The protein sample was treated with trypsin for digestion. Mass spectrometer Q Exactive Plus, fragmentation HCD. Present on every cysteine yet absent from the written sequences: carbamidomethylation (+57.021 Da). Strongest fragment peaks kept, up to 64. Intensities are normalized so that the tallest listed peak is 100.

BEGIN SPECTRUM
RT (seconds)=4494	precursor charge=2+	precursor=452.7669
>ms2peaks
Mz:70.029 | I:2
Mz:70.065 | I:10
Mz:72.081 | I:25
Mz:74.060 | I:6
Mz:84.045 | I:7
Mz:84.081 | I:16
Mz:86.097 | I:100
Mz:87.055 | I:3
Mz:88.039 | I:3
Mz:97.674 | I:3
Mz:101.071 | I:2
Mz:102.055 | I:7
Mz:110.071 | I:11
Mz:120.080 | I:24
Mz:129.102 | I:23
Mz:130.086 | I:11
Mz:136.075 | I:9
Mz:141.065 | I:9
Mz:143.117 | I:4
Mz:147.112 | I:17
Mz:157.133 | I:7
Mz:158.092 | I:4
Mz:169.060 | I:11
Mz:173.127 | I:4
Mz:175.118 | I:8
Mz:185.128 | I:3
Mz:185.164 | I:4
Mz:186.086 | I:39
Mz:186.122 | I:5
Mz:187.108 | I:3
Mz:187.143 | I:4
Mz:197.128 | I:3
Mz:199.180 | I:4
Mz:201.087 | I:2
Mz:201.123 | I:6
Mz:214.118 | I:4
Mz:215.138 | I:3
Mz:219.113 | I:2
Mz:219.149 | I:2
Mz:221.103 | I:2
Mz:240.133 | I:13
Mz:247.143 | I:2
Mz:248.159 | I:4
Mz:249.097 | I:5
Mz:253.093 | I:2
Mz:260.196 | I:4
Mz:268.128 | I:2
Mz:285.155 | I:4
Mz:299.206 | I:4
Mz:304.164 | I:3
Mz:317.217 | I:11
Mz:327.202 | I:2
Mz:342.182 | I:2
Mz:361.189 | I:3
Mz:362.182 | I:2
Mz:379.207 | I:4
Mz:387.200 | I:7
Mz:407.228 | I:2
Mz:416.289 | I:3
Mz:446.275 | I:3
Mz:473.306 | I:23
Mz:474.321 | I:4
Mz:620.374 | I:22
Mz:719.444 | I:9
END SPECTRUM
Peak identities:
  147.112 y1
  260.196 y2
  317.217 y3
  416.289 y4
  473.306 y5
  620.374 y6
  719.444 y7
  186.086 b2
  285.155 b3
  129.102 y1-H2O
  130.086 y1-NH3
  299.206 y3-H2O
  169.060 b2-NH3
  268.128 b3-NH3
  158.092 a2
  186.122 internal-NV-CO
  214.118 internal-NV
  219.149 internal-VF-CO
  247.143 internal-VF
  304.164 internal-VFG
  327.202 internal-GVGL
  72.081 imm. V
  84.081 imm. K-NH3
  86.097 imm. L/I
  87.055 imm. N
  120.080 imm. F
First choice: ANVFGVGLK
Probability: 99%
Modifications: none
Monoisotopic mass: 903.5178 Da
Precursor error: +1.6 ppm
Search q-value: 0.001